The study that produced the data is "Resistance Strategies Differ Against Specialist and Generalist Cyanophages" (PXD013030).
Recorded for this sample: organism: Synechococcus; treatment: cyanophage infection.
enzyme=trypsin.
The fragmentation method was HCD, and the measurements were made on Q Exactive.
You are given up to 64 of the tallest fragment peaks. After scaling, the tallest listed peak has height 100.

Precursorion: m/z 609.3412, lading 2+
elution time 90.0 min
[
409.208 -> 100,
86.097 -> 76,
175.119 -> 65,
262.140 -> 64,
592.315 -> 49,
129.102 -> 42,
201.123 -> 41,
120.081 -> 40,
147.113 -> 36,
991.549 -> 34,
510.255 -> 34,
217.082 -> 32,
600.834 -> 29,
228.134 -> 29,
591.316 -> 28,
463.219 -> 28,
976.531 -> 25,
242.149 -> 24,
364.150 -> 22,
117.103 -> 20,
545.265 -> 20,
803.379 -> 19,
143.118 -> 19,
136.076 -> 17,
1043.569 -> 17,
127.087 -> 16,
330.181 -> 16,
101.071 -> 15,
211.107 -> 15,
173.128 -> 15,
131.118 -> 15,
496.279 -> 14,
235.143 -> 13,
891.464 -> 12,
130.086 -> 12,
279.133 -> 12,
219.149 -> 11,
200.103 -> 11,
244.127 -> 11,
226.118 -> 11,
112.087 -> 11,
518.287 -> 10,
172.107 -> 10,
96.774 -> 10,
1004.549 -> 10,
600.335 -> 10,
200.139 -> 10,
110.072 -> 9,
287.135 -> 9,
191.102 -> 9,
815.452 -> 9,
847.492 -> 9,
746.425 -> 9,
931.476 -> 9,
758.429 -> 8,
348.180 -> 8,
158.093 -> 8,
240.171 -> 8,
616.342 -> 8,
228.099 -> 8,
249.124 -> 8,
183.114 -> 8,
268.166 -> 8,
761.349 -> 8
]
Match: (+57.02)-RIFQGVGVER (0.80); something else (0.20)
Measured neutral mass: 1216.668 Da
Assignments:
- y(1)+, 175.119
- y(6)+, 616.342
- y(8)+, 891.464
- y(9)+, 1004.549
- b(5)++, 330.181
- b(6)+, 758.429
- b(7)+, 815.452
- b(9)+, 1043.569
- y(1)-NH3+, 158.093
- y(2)-NH3+, 287.135
- precursor-H2O++, 600.335
- precursor-NH3++, 600.834
- immonium L/I, 86.097
- immonium Q, 101.071
- immonium R-NH3, 112.087
- immonium F, 120.081